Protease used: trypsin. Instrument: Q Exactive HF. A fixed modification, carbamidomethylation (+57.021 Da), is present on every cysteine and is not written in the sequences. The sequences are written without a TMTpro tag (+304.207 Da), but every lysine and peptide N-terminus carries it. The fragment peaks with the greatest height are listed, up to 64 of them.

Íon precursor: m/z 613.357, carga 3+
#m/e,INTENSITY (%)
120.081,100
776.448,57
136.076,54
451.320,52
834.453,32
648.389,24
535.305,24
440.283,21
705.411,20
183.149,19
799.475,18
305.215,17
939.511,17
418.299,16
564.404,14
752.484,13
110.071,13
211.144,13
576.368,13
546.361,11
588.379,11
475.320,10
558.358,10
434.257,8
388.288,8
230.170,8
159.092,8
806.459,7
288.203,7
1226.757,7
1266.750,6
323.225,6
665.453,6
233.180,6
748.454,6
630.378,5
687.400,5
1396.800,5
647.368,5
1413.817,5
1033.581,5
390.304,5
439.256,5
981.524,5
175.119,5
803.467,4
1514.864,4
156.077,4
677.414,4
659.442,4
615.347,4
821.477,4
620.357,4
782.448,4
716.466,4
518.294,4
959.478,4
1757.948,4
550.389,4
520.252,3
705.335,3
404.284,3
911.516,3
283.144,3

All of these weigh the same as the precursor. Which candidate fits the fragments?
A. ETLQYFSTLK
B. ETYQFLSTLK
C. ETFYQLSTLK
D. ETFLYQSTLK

ETLQYFSTLK, option A. b and y ion matches: 9 for A, 6 for B, 6 for C and 6 for D.

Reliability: 0.99
What each peak is:
- 120.081: immonium F
- 136.076: immonium Y
- 305.215: intact tag
- 434.257: b1
- 451.320: y1
- 535.305: b2
- 564.404: y2
- 630.378: b3-18
- 648.389: b3
- 665.453: y3
- 748.454: a4
- 752.484: y4
- 776.448: b4
- 911.516: a5
- 939.511: b5